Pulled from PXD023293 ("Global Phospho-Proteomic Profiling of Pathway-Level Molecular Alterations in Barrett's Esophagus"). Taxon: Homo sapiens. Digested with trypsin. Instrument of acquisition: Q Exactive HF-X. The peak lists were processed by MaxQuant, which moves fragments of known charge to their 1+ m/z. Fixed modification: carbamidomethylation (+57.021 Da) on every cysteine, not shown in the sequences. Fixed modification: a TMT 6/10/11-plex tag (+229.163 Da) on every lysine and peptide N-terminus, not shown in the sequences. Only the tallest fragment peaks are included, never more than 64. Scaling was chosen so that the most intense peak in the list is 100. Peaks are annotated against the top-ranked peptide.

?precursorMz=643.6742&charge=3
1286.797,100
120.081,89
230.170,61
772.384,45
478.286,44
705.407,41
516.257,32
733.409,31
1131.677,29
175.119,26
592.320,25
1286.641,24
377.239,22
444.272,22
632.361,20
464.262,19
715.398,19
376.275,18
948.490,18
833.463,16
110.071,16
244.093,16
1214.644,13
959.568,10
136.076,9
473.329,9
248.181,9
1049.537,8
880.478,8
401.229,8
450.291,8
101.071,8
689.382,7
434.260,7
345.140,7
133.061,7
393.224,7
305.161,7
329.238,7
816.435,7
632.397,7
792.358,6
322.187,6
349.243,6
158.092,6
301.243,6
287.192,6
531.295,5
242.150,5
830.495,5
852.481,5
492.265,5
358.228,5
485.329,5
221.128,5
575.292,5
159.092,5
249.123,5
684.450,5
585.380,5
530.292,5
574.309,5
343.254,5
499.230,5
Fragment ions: 120.081 [imm(F)], 230.170 [intact tag], 478.286 [b2], 705.407 [y6], 733.409 [b5], 175.119 [y1], 592.320 [y5], 377.239 [b1], 632.361 [b4], 464.262 [y4], 715.398 [b5-18], 948.490 [y8], 833.463 [y7], 244.093 [internal N[Deamidated]Q], 1049.537 [y9], 880.478 [b6], 450.291 [a2], 101.071 [imm(Q)], 345.140 [internal TN[Deamidated]Q], 393.224 [y3], 305.161 [y2-17], 816.435 [y7-17], 322.187 [y2], 349.243 [a1], 158.092 [y1-17], 242.150 [internal QI], 852.481 [a6], 221.128 [internal TF-28], 575.292 [y5-17], 249.123 [internal TF]
Call: FTPGTFTN[Deamidated]QIQAAFR
Certainty: 99%
Modified residues: deamidation on N8; Monoisotopic mass: 1927.9995 Da; Error: +0.7 ppm; Explained intensity: 55%; Bond coverage: 13 of 14; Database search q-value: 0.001; Source protein: Small ribosomal subunit protein uS2 (RPSA, P08865); Taxon: Homo sapiens; Neutral mass: 1928.001 Da; Residues the ladder does not order: P3-G4